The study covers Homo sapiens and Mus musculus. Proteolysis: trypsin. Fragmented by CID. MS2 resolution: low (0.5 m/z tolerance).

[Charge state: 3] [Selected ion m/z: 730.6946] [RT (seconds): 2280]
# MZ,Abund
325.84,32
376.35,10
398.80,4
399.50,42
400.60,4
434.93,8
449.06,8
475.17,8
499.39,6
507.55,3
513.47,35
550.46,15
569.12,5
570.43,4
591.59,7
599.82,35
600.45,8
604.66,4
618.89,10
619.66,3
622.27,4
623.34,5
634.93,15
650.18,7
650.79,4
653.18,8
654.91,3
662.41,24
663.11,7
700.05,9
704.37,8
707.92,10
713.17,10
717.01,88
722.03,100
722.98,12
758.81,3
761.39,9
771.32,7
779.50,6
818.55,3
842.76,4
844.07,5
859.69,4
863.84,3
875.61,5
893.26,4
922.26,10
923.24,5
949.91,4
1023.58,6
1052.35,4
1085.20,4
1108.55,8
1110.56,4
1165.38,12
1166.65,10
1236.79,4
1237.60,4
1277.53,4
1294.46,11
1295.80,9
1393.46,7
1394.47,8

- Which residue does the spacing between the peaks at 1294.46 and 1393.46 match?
  Gap 99.00: valine (V), residue mass 99.07.

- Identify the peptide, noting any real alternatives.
  (tmt)-AVLHFVEGGEC(cam)EEETVR (confidence 99%)

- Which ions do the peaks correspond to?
  922.26 y7, 1108.55 y9, 1165.38 y10, 1294.46 y11, 1393.46 y12, 650.18 b4, 325.84 b4^2, 399.50 b5^2, 570.43 b9^2, 634.93 b10^2, 844.07 b13^2, 513.47 b7^2 or b3, 923.24 y7+i, 1394.47 y12+i

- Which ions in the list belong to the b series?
  b4, b5, b9, b10 and b13.

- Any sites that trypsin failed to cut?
  Count: 0.

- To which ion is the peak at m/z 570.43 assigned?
  m/z 570.43 is assigned as b9^2, that is, the first 9 residues (AVLHFVEGG), charge 2+.

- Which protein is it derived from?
  Interferon-related developmental regulator 2 (Ifrd2, Q9D8U0, Mus musculus), residues 334 to 350.